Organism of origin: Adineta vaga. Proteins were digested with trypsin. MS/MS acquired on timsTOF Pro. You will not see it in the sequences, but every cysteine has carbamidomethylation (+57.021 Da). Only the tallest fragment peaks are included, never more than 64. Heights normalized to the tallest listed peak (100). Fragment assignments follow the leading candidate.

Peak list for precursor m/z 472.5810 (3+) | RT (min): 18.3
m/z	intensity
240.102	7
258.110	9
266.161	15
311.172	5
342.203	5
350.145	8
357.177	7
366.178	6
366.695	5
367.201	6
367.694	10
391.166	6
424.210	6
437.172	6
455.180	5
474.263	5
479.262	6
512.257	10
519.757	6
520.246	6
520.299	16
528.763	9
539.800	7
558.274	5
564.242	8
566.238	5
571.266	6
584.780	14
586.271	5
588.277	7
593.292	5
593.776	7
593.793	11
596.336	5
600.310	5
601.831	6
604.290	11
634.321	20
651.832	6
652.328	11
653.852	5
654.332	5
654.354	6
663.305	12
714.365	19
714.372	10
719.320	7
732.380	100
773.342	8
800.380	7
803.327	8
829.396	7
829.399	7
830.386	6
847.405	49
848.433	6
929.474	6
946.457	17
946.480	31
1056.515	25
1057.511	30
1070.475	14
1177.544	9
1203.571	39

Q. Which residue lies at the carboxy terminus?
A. K = lysine.

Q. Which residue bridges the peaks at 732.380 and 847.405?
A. The difference is 115.025, which corresponds to aspartate (D), residue mass 115.027.

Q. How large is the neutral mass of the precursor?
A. Take the m/z, subtract 1.00728, multiply what remains by 3, and you get 1414.721 Da.

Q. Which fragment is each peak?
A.
  520.299 y4
  732.380 y6 +PD
  366.695 y6++
  847.405 y7 +D
  424.210 y7++
  946.480 y8 +V
  1203.571 y10 +EQ
  651.832 y11++ +V
  342.203 b3 +LVE
  266.161 y2-H2O
  714.365 y6-H2O
  829.396 y7-H2O
  830.386 y7-NH3
  1056.515 y9-H2O
  1057.511 y9-NH3
  528.763 y9-H2O++
  593.292 y10-H2O++
  593.776 y10-NH3++
  558.274 b10-NH3++
  258.110 internal-EQ
  350.145 internal-PDH
  357.177 internal-VEQ
  586.271 internal-PDHVH

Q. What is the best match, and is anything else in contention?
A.
#1 LVEQVDPDHVHK [very strong]